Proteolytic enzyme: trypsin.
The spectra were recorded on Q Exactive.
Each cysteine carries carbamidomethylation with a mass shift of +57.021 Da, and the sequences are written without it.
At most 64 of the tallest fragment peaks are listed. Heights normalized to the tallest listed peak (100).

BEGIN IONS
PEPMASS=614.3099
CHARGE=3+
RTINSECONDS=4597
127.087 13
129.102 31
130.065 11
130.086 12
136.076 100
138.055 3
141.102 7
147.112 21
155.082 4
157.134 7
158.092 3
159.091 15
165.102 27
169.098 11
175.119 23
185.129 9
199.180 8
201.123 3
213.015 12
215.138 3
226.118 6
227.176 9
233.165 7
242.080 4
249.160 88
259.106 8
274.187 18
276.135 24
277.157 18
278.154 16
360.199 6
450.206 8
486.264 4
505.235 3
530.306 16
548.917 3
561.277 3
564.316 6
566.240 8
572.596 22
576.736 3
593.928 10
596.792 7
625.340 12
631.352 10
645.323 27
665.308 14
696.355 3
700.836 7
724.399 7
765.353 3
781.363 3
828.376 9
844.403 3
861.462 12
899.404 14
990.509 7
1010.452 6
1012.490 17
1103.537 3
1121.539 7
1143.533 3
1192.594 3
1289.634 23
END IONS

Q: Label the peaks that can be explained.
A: y1+ (147.112), y2+ (278.154), y5+ (625.340), y6+ (724.399), y7+ (861.462), y8+ (990.509), y9+ (1121.539), y9++ (561.277), y10+ (1192.594), y10++ (596.792), y11+ (1289.634), y11++ (645.323), b2+ (277.157), y1-H2O+ (129.102), y1-NH3+ (130.086), y9-H2O+ (1103.537), y12-NH3++ (700.836), a2+ (249.160), internal PA-CO (141.102), internal AL-CO (157.134), internal PA (169.098), internal AL (185.129), internal QP (226.118), internal FQ (276.135), internal PAMEH (566.240), internal PAMEHV (665.308), imm(Y) (136.076)

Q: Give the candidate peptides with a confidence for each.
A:
* YIFQPAMEHVYALMK: near certain

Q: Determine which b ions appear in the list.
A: b2.

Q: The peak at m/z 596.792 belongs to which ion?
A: The peak at m/z 596.792 is the ion y10++, which here means the last 10 residues (AMEHVYALMK), charge 2+.

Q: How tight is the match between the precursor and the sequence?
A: m/z calculated: 614.3090. Resulting error: +1.5 ppm.

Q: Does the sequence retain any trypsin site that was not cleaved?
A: No, none.